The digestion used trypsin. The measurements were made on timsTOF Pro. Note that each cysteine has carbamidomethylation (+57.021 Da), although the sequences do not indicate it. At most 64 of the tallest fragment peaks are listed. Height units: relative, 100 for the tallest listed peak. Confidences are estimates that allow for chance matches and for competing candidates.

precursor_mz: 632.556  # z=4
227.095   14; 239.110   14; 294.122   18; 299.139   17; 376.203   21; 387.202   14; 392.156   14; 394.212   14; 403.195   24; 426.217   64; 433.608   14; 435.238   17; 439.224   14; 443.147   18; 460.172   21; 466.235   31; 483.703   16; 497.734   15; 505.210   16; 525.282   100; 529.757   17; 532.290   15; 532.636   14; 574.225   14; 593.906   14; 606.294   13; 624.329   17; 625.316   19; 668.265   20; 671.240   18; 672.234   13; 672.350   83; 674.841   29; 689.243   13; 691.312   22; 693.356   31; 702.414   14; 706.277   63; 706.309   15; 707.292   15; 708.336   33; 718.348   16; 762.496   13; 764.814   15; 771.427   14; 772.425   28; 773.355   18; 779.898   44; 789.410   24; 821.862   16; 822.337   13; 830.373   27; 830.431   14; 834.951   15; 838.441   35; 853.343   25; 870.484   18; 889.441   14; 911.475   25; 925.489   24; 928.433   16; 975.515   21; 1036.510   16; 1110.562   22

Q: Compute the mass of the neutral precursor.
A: (m/z − 1.00728) × 4 = 2526.195 Da.

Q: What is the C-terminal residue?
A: R, that is, arginine.

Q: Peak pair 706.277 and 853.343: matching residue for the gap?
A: Difference 147.066, in line with phenylalanine (F) (residue mass 147.068).

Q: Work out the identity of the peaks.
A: 426.217 [y(3) +NHR], 525.282 [y(4) +V], 672.350 [y(5) +F], 771.427 [y(6) +V], 925.489 [y(8) +GP], 1110.562 [y(10) +QG], 624.329 [y(11)++ +H], 674.841 [y(12)++ +T], 911.475 [y(16)++], 505.210 [b(4)], 706.277 [b(6) +SN], 853.343 [b(7) +F], 773.355 [b(13)++], 830.373 [b(15)++ +GG], 928.433 [b(17)++ +PV], 779.898 [y(14)-NH3++], 574.225 [b(5)-H2O], 689.243 [b(6)-NH3], 821.862 [b(15)-NH3++], 239.110 [internal-TH], 466.235 [internal-QVTH]

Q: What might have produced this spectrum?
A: PMFESNFVQVTHQGGPVFVNHR
Confidence: 99%